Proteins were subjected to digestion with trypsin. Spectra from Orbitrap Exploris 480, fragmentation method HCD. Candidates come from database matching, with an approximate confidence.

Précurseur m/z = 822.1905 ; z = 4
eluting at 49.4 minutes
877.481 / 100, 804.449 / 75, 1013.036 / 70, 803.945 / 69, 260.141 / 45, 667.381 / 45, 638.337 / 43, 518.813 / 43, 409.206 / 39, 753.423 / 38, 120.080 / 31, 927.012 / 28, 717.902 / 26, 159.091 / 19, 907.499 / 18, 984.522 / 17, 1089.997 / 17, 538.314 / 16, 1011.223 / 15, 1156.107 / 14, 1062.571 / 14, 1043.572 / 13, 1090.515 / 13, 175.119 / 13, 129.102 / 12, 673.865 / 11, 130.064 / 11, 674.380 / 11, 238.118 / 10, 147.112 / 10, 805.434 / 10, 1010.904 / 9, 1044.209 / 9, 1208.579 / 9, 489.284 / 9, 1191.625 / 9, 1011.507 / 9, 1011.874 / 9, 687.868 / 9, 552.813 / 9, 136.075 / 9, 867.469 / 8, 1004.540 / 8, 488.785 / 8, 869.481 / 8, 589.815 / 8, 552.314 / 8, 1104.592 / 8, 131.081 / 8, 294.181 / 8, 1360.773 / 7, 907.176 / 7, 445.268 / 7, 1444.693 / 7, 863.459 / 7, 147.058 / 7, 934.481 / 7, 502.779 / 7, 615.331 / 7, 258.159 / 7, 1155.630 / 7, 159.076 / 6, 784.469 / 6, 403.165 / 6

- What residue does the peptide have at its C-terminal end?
  Arginine, R.

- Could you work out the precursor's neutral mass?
  3284.733 Da, calculated as (m/z − 1.00728) × 4.

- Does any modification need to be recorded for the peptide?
  Nope.

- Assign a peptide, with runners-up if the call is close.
  1. GTPPVDPKLAWVGDVFTATPAEPRPLTSPLR, secure, 99%

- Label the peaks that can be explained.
  - 120.080: imm F
- 131.081: a2
- 159.076: b2
- 159.091: imm W
- 175.119: y1
- 238.118: b3-18
- 294.181: internal-PPV
- 409.206: internal-PPVD
- 488.785: b10^2
- 489.284: b10^2 13C
- 518.813: y9^2
- 667.381: y12^2
- 717.902: y13^2
- 753.423: y14^2
- 803.945: y15^2
- 804.449: y15^2 13C
- 867.469: b25^3
- 877.481: y16^2
- 907.176: y25^3
- 927.012: y17^2
- 984.522: y18^2
- 1004.540: y19-17^2
- 1013.036: y19^2
- 1062.571: y20^2
- 1155.630: y21^2

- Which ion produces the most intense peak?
  At m/z 877.481 the ion is y16^2, which denotes the last 16 residues (FTATPAEPRPLTSPLR), charge 2+.

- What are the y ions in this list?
  y1, y9, y12, y13, y14, y15, y16, y17, y18, y19, y20, y21 and y25.